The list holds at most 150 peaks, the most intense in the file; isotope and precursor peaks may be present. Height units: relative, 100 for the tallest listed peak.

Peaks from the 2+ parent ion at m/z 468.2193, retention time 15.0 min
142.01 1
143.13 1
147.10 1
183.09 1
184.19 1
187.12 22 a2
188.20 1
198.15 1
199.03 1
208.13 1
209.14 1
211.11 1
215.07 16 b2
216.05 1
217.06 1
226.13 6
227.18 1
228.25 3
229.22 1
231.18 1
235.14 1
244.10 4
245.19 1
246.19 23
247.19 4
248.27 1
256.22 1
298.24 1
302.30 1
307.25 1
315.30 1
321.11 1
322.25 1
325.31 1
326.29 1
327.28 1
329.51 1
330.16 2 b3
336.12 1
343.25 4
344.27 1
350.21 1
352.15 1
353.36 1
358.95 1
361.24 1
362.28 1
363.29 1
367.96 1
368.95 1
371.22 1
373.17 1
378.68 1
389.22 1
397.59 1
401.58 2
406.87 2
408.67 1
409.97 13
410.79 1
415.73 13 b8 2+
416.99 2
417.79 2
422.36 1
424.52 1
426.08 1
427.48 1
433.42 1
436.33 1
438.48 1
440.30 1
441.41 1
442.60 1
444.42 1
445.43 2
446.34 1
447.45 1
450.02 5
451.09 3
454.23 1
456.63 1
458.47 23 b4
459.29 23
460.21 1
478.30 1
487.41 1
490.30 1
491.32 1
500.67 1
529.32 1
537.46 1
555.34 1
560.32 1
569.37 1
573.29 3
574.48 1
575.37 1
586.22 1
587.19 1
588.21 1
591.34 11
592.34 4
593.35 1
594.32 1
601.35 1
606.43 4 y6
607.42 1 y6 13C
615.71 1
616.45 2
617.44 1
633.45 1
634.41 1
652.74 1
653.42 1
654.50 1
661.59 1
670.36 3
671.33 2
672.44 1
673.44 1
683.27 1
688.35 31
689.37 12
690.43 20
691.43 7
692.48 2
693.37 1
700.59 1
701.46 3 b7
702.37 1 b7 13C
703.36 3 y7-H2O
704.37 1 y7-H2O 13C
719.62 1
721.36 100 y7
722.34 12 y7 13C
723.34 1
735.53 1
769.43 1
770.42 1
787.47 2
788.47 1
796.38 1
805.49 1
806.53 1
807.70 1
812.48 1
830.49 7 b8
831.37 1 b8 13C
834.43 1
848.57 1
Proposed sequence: TLDKAGDES
How sure: secure, 99%
Lower-ranked matches: none found
Mods: none
Calculated mass: 934.4244 Da
Precursor error: -0.3 ppm
Measured neutral mass: 934.424 Da

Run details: Protease: trypsin. Dissociation method: CID. Fragment m/z values are accurate only to about 0.5.